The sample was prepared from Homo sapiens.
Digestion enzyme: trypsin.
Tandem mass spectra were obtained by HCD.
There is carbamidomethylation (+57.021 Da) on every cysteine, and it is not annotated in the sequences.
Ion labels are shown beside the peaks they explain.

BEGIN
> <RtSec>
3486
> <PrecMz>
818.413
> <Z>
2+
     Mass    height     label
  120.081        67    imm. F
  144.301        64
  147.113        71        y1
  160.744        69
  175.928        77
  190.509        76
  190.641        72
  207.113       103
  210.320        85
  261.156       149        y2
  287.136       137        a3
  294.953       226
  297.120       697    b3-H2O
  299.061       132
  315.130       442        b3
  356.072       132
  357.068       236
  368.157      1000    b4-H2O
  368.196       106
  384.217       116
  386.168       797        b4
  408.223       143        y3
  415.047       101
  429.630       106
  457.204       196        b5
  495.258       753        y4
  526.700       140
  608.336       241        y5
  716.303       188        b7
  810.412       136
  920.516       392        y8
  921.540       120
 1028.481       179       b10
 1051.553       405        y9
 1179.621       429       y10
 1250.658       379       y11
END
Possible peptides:
1) (+42.01)-GNTAAQMAQILSFNK: confident, 99%
PTMs: acetylation on the N-terminus
Formula: C70H114N20O23S
Explained intensity: 76%
Protein match: Serpin B6 (SERPINB6, P35237)
Residues: 47-61